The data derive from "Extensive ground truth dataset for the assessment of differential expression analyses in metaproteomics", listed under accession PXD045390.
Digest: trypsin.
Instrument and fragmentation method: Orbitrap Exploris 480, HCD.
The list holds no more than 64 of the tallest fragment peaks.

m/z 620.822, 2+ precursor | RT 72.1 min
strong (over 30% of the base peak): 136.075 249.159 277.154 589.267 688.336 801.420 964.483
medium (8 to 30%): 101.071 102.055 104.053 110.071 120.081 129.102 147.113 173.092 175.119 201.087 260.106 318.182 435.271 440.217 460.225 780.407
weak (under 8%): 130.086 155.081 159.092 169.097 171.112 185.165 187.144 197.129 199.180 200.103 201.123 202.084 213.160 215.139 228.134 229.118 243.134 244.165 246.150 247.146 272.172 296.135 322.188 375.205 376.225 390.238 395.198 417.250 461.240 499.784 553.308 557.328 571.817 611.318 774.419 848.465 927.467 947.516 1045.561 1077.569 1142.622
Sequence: YLYLVEGNNR, probability 0.99
Modified residues: none | Calculated mass: 1239.6248 Da | Neutral mass: 1239.629 Da | Stretches of unproven order: G7-N9
Peaks accounted for: 175.119 is y1; 460.225 is y4; 589.267 is y5; 688.336 is y6; 801.420 is y7; 964.483 is y8; 1077.569 is y9; 277.154 is b2; 440.217 is b3; 249.159 is a2; 185.165 is internal LV-CO; 201.123 is internal VE-CO; 213.160 is internal LV; 229.118 is internal VE; 376.225 is internal YLV; 390.238 is internal LYL; 102.055 is Imm-E; 136.075 is Imm-Y